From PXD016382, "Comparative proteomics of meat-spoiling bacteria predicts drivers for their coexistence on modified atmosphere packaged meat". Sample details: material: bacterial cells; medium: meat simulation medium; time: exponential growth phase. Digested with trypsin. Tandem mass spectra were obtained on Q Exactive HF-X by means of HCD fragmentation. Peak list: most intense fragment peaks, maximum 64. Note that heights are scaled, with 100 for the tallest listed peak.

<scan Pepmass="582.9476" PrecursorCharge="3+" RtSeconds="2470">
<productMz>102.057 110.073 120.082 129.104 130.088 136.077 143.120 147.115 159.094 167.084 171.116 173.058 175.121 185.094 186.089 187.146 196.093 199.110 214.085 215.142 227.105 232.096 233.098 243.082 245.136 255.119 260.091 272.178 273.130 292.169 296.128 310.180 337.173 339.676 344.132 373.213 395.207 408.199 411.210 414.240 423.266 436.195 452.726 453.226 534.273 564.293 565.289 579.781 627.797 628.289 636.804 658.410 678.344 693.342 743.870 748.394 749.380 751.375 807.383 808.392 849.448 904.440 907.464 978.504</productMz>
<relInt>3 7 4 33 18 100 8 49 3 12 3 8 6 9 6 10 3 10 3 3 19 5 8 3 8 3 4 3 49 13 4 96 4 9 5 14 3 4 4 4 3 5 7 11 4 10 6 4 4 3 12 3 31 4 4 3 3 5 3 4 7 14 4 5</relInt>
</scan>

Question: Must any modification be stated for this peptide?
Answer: None to report.

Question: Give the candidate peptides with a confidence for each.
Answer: EMTLNDGHTFVEPEK
Reliability: 99%

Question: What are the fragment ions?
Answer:
- a1, 102.057
- imm H, 110.073
- imm F, 120.082
- y1-H2O, 129.104
- y1-NH3, 130.088
- y1, 147.115
- a2, 233.098
- b2-H2O, 243.082
- b3-H2O, 344.132
- y3, 373.213
- y10++, 579.781
- y11-H2O++, 627.797
- y11-NH3++, 628.289
- y11++, 636.804
- y12++, 693.342
- y13++, 743.870
- y6, 748.394
- y7, 849.448